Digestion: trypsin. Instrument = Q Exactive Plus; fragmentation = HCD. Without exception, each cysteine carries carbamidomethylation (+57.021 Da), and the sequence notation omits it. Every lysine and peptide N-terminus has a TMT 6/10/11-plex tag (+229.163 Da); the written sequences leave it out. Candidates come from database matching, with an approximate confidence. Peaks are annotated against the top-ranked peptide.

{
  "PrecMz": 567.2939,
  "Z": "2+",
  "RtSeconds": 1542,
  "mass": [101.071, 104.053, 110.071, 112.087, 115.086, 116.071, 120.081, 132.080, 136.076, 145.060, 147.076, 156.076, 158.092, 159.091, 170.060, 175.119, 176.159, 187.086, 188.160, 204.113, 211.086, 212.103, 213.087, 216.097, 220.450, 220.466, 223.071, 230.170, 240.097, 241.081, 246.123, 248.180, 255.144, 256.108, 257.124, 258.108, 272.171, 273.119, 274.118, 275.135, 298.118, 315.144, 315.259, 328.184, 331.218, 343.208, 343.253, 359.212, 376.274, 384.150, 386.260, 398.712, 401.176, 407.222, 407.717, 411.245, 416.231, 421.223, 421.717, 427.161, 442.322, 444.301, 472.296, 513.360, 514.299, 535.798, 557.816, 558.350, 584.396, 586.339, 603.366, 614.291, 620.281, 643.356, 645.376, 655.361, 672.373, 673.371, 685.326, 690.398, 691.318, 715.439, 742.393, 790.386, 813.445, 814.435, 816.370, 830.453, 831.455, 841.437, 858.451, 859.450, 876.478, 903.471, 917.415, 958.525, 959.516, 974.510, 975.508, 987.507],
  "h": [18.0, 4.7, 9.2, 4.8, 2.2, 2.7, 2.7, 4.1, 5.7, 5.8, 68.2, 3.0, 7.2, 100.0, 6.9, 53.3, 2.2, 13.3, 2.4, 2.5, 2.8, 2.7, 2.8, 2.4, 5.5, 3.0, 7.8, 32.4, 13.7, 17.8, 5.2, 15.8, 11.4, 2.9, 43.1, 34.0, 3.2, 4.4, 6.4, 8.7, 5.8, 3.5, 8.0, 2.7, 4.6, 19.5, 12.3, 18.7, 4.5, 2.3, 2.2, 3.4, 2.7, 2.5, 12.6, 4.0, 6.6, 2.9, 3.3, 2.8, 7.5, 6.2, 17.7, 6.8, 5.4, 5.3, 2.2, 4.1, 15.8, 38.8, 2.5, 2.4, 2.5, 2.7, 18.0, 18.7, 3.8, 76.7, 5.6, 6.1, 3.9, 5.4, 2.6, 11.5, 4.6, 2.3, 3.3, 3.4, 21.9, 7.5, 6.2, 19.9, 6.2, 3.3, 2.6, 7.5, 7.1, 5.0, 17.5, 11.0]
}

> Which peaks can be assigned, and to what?
y1 +Q: 147.076
y2 +Q: 275.135
b1 +E: 359.212
b2 +I: 472.296
b3 +N: 586.339
b4 +S: 673.371
b5 +W: 859.450
b6 +Q: 987.507
y2-18: 257.124
y2-17: 258.108
b4-18: 655.361
b5-18: 841.437
a1: 331.218
a2: 444.301
a4: 645.376
a5: 831.455
a6: 959.516
int SW-28: 246.123
int SW-18: 256.108
int SW: 274.118
int WQ: 315.144
Imm-Q: 101.071
Imm-W: 159.091
cleaved tag: 230.170

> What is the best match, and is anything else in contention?
1. EINSWQQ (very high)

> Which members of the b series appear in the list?
b1, b2, b3, b4, b5 and b6.

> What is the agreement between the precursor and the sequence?
The mass error is +1.5 ppm, as the calculated m/z is 567.2931.